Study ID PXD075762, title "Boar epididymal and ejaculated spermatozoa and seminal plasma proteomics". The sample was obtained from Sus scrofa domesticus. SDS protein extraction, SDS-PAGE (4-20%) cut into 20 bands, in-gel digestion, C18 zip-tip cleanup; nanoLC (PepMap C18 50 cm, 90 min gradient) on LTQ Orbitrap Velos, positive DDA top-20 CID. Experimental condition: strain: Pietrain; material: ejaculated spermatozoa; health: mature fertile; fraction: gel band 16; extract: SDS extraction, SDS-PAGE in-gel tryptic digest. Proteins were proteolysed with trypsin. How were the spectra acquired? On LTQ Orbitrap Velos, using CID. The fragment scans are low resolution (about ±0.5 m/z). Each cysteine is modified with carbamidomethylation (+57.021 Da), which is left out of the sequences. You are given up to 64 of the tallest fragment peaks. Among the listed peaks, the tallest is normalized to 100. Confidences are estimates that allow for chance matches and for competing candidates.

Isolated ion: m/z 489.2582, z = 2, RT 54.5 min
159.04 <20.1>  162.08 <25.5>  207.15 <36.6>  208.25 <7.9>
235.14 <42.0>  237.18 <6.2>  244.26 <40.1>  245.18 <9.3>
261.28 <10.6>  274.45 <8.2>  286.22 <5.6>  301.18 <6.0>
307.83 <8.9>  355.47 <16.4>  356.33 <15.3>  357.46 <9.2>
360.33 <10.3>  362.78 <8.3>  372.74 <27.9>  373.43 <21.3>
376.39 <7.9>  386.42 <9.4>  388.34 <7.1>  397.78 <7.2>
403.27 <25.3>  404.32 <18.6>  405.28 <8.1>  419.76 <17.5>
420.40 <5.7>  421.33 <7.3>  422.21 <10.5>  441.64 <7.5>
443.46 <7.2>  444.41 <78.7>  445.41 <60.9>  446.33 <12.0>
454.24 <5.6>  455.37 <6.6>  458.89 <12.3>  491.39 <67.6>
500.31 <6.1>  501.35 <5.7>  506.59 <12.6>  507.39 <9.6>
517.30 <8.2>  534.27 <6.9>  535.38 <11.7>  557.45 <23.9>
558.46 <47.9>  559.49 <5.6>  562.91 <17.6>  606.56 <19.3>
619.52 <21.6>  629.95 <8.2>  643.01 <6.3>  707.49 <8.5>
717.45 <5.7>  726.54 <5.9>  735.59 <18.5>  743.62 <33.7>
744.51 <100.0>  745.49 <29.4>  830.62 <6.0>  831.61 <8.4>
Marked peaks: imm(W) 159.04; a2 207.15; b2 235.14; y2 244.26; y3 373.43; b3-H2O 403.27; b3 421.33; y4 444.41; b4 534.27; y5 557.45; y6-NH3 726.54; y6 743.62; y7 830.62; b7 831.61
Best hit: FSWLAEPK
Confidence: almost certain
Theoretical neutral mass: 976.5018 Da; Error: +0.0 ppm; Bond coverage: 7 of 7; Observed mass: 976.502 Da; Stretches of unproven order: none